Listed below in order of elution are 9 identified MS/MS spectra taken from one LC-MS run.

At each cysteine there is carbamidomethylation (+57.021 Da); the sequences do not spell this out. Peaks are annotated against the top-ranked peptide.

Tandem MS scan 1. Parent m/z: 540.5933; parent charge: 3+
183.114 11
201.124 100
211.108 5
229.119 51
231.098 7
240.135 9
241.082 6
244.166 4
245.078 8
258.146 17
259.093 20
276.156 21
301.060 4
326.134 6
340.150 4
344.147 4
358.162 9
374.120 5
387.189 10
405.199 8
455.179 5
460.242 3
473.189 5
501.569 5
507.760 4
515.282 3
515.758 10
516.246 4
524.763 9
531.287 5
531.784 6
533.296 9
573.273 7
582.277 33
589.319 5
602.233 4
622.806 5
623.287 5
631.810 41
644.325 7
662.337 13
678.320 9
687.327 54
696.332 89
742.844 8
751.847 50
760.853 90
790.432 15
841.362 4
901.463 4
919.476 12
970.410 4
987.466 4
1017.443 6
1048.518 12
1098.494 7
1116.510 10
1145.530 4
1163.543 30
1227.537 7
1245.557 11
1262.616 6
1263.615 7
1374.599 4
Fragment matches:
m/z 276.156: y2 +EK
m/z 405.199: y3 +E
m/z 533.296: y4 +K
m/z 662.337: y5 +E
m/z 790.432: y6 +K
m/z 919.476: y7 +E
m/z 460.242: y7^2
m/z 1048.518: y8 +E
m/z 524.763: y8^2
m/z 1163.543: y9 +D
m/z 582.277: y9^2
m/z 1262.616: y10 +V
m/z 631.810: y10^2
m/z 696.332: y11^2 +E
m/z 760.853: y12^2 +E
m/z 229.119: b2 +VE
m/z 358.162: b3 +E
m/z 258.146: y2-H2O
m/z 387.189: y3-H2O
m/z 515.282: y4-H2O
m/z 644.325: y5-H2O
m/z 901.463: y7-H2O
m/z 515.758: y8-H2O^2
m/z 516.246: y8-NH3^2
m/z 1145.530: y9-H2O
m/z 573.273: y9-H2O^2
m/z 622.806: y10-H2O^2
m/z 687.327: y11-H2O^2
m/z 751.847: y12-H2O^2
m/z 211.108: b2-H2O
m/z 340.150: b3-H2O
m/z 201.124: a2
m/z 231.098: internal EE-CO
m/z 241.082: internal EE-H2O
m/z 245.078: internal DE
m/z 259.093: internal EE
m/z 326.134: internal EVD-H2O
m/z 344.147: internal EVD
m/z 374.120: internal DEE
m/z 473.189: internal EEVD
m/z 1263.615: y10 isotope
Hits: {"VEEVDEEKEKEEK": 0.99}
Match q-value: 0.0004
Neutral mass: 1618.758 Da

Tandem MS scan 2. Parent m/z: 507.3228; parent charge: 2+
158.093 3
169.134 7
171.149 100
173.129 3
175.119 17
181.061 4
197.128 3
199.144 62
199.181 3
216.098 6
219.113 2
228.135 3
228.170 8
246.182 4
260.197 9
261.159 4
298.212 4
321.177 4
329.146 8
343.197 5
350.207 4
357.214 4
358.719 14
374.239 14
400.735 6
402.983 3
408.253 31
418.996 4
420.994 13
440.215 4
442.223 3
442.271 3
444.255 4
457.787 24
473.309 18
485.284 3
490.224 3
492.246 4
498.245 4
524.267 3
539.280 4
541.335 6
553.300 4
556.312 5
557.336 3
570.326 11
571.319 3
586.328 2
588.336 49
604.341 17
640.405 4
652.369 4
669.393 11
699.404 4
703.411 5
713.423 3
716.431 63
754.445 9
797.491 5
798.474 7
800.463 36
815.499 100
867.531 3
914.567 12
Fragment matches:
m/z 260.197: y2 +LK
m/z 374.239: y3 +N
m/z 473.309: y4 +V
m/z 588.336: y5 +D
m/z 716.431: y6 +K
m/z 358.719: y6^2
m/z 815.499: y7 +V
m/z 408.253: y7^2
m/z 914.567: y8 +V
m/z 457.787: y8^2
m/z 199.144: b2 +VV
m/z 298.212: b3 +V
m/z 541.335: b5 +KD
m/z 640.405: b6 +V
m/z 754.445: b7 +N
m/z 867.531: b8 +L
m/z 357.214: y3-NH3
m/z 570.326: y5-H2O
m/z 699.404: y6-NH3
m/z 350.207: y6-NH3^2
m/z 797.491: y7-H2O
m/z 798.474: y7-NH3
m/z 171.149: a2
m/z 228.135: internal NL
m/z 228.170: internal VK
m/z 329.146: internal DVN
m/z 343.197: internal VKD
Hits: {"VVVKDVNLK": 0.99}
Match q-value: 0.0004
Neutral mass: 1012.631 Da

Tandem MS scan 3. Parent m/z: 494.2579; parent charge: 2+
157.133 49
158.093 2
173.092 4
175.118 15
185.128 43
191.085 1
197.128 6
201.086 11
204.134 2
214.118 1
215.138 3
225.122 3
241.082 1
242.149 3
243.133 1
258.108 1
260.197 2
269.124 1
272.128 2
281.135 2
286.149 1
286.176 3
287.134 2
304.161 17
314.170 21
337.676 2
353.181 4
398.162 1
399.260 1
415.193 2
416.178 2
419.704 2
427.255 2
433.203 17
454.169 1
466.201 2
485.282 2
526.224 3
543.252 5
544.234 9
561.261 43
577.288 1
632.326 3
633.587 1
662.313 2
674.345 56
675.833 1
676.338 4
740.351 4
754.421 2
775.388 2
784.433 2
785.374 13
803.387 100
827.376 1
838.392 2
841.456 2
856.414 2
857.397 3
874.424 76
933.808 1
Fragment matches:
m/z 175.118: y1 +R
m/z 304.161: y2 +E
m/z 433.203: y3 +E
m/z 561.261: y4 +Q
m/z 281.135: y4^2
m/z 674.345: y5 +L
m/z 337.676: y5^2
m/z 803.387: y6 +E
m/z 874.424: y7 +A
m/z 185.128: b2 +LA
m/z 314.170: b3 +E
m/z 427.255: b4 +L
m/z 158.093: y1-NH3
m/z 286.149: y2-H2O
m/z 287.134: y2-NH3
m/z 415.193: y3-H2O
m/z 416.178: y3-NH3
m/z 543.252: y4-H2O
m/z 544.234: y4-NH3
m/z 272.128: y4-H2O^2
m/z 785.374: y6-H2O
m/z 856.414: y7-H2O
m/z 857.397: y7-NH3
m/z 157.133: a2
m/z 286.176: a3
m/z 399.260: a4
m/z 173.092: internal AE-CO
m/z 201.086: internal AE
m/z 215.138: internal EL-CO
m/z 225.122: internal EL-H2O
m/z 242.149: internal LQ
m/z 243.133: internal EL
m/z 258.108: internal QE
Hits: {"LAELQEER": 0.99}
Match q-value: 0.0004
Neutral mass: 986.501 Da

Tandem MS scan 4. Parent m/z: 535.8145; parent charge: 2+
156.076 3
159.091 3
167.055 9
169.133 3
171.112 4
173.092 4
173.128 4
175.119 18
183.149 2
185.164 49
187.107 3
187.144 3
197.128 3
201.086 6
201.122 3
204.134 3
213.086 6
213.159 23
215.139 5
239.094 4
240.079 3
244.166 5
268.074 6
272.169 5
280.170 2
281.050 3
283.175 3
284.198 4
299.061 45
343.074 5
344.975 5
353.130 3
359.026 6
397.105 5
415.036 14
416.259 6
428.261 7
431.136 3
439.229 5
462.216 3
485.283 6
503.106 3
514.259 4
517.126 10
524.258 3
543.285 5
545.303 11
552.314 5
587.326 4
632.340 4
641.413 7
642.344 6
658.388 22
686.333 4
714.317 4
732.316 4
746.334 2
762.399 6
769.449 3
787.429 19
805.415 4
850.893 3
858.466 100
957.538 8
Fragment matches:
m/z 175.119: y1 +R
m/z 416.259: y3 +QI
m/z 545.303: y4 +E
m/z 658.388: y5 +L
m/z 787.429: y6 +E
m/z 858.466: y7 +A
m/z 957.538: y8 +V
m/z 213.159: b2 +LV
m/z 284.198: b3 +A
m/z 185.164: a2
m/z 171.112: internal VA
m/z 173.092: internal AE-CO
m/z 201.086: internal AE
Hits: {"LVAELEQIR": 0.99}
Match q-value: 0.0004
Neutral mass: 1069.614 Da

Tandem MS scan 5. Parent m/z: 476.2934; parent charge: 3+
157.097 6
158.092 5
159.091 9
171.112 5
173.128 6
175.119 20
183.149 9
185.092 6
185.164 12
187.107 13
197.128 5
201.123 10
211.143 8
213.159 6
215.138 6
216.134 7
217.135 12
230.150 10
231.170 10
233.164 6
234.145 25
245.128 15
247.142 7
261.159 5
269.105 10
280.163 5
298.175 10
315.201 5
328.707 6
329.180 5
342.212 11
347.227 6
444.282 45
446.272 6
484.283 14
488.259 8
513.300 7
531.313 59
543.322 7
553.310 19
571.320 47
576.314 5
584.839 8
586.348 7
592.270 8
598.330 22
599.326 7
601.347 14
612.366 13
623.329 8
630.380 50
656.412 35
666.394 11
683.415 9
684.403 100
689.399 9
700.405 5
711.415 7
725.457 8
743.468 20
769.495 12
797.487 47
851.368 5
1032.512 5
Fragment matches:
m/z 234.145: y2 +SK
m/z 347.227: y3 +I
m/z 444.282: y4 +P
m/z 531.313: y5 +S
m/z 630.380: y6 +V
m/z 743.468: y7 +L
m/z 586.348: y11^2
m/z 484.283: b4
m/z 571.320: b5 +S
m/z 684.403: b6 +L
m/z 797.487: b7 +L
m/z 216.134: y2-H2O
m/z 513.300: y5-H2O
m/z 612.366: y6-H2O
m/z 725.457: y7-H2O
m/z 553.310: b5-H2O
m/z 666.394: b6-H2O
m/z 543.322: a5
m/z 656.412: a6
m/z 769.495: a7
m/z 157.097: internal SP-CO
m/z 173.128: internal SL-CO
m/z 183.149: internal PI-CO
m/z 185.092: internal SP
m/z 185.164: internal LV-CO
m/z 187.107: internal VS
m/z 201.123: internal SL
m/z 211.143: internal PI
m/z 213.159: internal LV
m/z 280.163: internal SPI-H2O
m/z 298.175: internal SPI
Hits: {"VRVESLLVSPISK": 0.99}
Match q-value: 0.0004
Neutral mass: 1425.858 Da

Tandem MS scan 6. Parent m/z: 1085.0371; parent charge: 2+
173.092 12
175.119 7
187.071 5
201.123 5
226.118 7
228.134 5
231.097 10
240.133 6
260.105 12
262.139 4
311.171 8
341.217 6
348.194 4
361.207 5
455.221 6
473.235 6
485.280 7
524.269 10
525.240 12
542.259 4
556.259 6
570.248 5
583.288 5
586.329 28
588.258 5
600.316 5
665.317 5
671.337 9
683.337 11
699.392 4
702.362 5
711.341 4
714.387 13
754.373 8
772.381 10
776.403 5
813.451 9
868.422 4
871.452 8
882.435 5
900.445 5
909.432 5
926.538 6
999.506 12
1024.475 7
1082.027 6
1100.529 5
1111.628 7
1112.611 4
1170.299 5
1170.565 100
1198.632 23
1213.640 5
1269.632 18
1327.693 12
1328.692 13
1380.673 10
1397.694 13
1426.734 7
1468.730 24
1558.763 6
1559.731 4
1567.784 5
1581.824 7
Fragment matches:
m/z 262.139: y2 +DK
m/z 361.207: y3 +V
m/z 524.269: y4 +Y
m/z 671.337: y5 +F
m/z 871.452: y7 +SL
m/z 1170.565: y10 +PSD
m/z 1269.632: y11 +V
m/z 1397.694: y12 +Q
m/z 1468.730: y13 +A
m/z 1581.824: y14 +L
m/z 187.071: b2 +DA
m/z 588.258: b7
m/z 772.381: b9 +LA
m/z 900.445: b10 +Q
m/z 999.506: b11 +V
m/z 1380.673: y12-NH3
m/z 570.248: b7-H2O
m/z 683.337: b8-H2O
m/z 754.373: b9-H2O
m/z 882.435: b10-H2O
m/z 201.123: internal LS
m/z 228.134: internal QV
Hits: {"DALSGGSLAQVPSDSLFYVDK": 0.99}
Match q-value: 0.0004
Neutral mass: 2168.060 Da

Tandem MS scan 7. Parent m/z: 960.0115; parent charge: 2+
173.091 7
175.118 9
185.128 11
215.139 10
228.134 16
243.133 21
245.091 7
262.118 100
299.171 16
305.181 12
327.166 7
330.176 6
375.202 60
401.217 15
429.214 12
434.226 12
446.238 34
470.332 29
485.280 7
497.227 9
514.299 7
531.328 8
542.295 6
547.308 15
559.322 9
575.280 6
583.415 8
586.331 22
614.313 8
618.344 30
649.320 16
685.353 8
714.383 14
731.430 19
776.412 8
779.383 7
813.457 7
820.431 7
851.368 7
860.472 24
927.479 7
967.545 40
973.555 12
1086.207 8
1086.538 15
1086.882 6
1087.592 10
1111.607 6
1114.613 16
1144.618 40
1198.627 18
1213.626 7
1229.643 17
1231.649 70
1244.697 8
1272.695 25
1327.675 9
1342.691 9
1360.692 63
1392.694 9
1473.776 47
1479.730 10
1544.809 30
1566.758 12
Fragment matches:
m/z 305.181: y3 +SAK
m/z 434.226: y4 +E
m/z 547.308: y5 +L
m/z 618.344: y6 +A
m/z 731.430: y7 +I
m/z 860.472: y8 +E
m/z 973.555: y9 +I
m/z 1087.592: y10 +N
m/z 1144.618: y11 +G
m/z 1231.649: y12 +S
m/z 1360.692: y13 +E
m/z 1473.776: y14 +L
m/z 1544.809: y15 +A
m/z 262.118: b2 +FN
m/z 375.202: b3 +L
m/z 446.238: b4 +A
m/z 559.322: b5 +L
m/z 1342.691: y13-H2O
m/z 245.091: b2-NH3
m/z 429.214: b4-NH3
m/z 542.295: b5-NH3
m/z 531.328: a5
m/z 185.128: internal LA
m/z 215.139: internal LE-CO
m/z 228.134: internal NL
m/z 243.133: internal LE
m/z 299.171: internal NLA
Hits: {"FNLALESGNIEIALESAK": 0.99}
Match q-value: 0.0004
Neutral mass: 1918.008 Da

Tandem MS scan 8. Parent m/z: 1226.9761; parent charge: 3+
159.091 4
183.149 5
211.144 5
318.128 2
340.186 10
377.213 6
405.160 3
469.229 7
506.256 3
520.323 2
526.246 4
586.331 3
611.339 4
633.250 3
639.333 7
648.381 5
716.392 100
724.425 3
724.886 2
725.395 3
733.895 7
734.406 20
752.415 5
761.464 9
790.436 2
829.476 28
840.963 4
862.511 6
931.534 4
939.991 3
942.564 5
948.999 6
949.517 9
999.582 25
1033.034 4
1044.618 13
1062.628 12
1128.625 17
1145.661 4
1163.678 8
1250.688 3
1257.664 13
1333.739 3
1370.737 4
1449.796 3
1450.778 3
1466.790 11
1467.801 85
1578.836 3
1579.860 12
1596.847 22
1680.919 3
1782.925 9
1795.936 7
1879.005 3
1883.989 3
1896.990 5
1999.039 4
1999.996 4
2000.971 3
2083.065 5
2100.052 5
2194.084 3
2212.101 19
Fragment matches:
m/z 377.213: y3 +TTR
m/z 506.256: y4 +E
m/z 716.392: y6 +PL
m/z 829.476: y7 +L
m/z 942.564: y8 +L
m/z 999.582: y9 +G
m/z 1128.625: y10 +E
m/z 1257.664: y11 +E
m/z 1370.737: y12 +L
m/z 1467.801: y13 +P
m/z 734.406: y13^2
m/z 1596.847: y14 +E
m/z 1782.925: y15 +W
m/z 1883.989: y16 +T
m/z 2100.052: y18 +TD
m/z 520.323: b5
m/z 648.381: b6 +Q
m/z 761.464: b7 +I
m/z 862.511: b8 +T
m/z 1062.628: b10 +SI
m/z 1163.678: b11 +T
m/z 1466.790: b14 +STD
m/z 733.895: b14^2
m/z 1579.860: b15 +I
m/z 790.436: b15^2
m/z 1680.919: b16 +T
m/z 840.963: b16^2
m/z 1795.936: b17 +D
m/z 1896.990: b18 +T
m/z 948.999: b18^2
m/z 2083.065: b19 +W
m/z 2212.101: b20 +E
m/z 1449.796: y13-H2O
m/z 1450.778: y13-NH3
m/z 1578.836: y14-H2O
m/z 931.534: b9-H2O
m/z 1044.618: b10-H2O
m/z 1145.661: b11-H2O
m/z 1333.739: b13-H2O
m/z 724.886: b14-H2O^2
m/z 939.991: b18-H2O^2
m/z 1033.034: b19-H2O^2
m/z 2194.084: b20-H2O
m/z 183.149: internal PL-CO
m/z 211.144: internal PL
m/z 318.128: internal TDT
m/z 340.186: internal EPL
m/z 405.160: internal TSTD
m/z 469.229: internal EPLE
m/z 526.246: internal PLEEG
m/z 639.333: internal PLEEGL
m/z 159.091: immonium W
Hits: {"IVGLHQITSITSTDITDTWEPLEEGLLPLETTR": 0.99}
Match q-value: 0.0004
Neutral mass: 3677.906 Da

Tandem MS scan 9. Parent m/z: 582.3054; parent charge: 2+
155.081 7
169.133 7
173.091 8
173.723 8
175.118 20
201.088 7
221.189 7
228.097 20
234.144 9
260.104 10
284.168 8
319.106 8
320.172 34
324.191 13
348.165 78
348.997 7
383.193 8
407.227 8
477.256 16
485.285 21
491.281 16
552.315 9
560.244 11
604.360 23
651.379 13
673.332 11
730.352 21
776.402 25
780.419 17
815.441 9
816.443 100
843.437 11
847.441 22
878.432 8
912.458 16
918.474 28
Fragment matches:
m/z 234.144: y2 +SK
m/z 491.281: y5 +GIS
m/z 604.360: y6 +I
m/z 816.443: y8 +PD
m/z 477.256: y9^2 +H
m/z 348.165: b3 +(-17.03)-QVH
m/z 560.244: b5 +PD
m/z 673.332: b6 +I
m/z 730.352: b7 +G
m/z 843.437: b8 +I
m/z 912.458: b9-H2O
m/z 320.172: a3
m/z 815.441: a8
m/z 383.193: internal PDIG
Hits: {"(-17.03)-QVHPDIGISSK": 0.99}
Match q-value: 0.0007
Neutral mass: 1162.596 Da

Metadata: Biological source: Nicotiana benthamiana. Sample conditions: material: leaf; treatment: AZD-8055 (TOR inhibitor); dose: 10 µM. Digest: trypsin. Mass spectrometer: Q Exactive. Fragmentation method: HCD.